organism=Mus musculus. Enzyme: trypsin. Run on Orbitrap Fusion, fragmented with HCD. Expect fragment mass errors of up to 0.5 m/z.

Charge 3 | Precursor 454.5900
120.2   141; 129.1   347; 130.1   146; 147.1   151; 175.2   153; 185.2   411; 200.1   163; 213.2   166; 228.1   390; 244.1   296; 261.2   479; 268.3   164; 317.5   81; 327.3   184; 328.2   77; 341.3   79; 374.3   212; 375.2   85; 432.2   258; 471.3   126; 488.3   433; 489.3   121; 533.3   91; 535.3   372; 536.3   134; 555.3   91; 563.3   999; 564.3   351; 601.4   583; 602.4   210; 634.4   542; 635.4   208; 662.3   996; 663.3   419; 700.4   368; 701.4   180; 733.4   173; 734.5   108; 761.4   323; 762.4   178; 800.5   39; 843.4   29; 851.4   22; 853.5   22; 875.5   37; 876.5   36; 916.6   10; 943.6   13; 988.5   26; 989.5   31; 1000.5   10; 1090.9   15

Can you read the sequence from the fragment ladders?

With m/z 454.5900 and charge 3+, the precursor has a neutral mass of 1360.748 Da.

y series, reading in from the C-terminus, initial value water plus a proton (19.018):
y1 147.1: +128.1 = K/Q
y2 261.2: +114.1 = N
y3 374.3: +113.1 = L/I
y4 488.3: +114.0 = N
y5 601.4: +113.1 = L/I
y6 700.4: +99.0 = V
End of the y ladder to MH+: 661.4 = unidentified residues

b series (read from the N-terminus; start 1.007, a proton):
b 432.2: +431.2 = unidentified residues
b 563.3: +131.1 = M
b 662.3: +99.0 = V
b 761.4: +99.1 = V
b 988.5: +227.1 = a gap consistent with A + R, or K/Q + V, or L/I + N
Interval from the last b ion to the full peptide (MH+ less H2O): 355.2 = unidentified residues

Sequence with mass gaps: <gap 431.2>MVVLNLN(K/Q). Leu and Ile weigh the same, so both are written L.

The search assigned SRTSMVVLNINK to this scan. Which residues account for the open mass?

431.2: SRTS, 431.213 by calculation
Total: 1360.750 Da calculated, 1360.748 Da from the precursor.

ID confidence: near certain
Labelled peaks: 129.1 = y_1-H2O, 147.1 = y_1, 244.1 = b_2 or y_2-NH3, 261.2 = y_2, 327.3 = b_3-H2O, 374.3 = y_3, 432.2 = b_4, 471.3 = y_4-NH3, 488.3 = y_4, 489.3 = y_4 M+1, 535.3 = a_5, 563.3 = b_5, 564.3 = b_5 M+1, 601.4 = y_5, 602.4 = y_5 M+1, 662.3 = b_6, 663.3 = b_6 M+1, 700.4 = y_6, 701.4 = y_6 M+1, 761.4 = b_7, 762.4 = b_7 M+1, 988.5 = b_9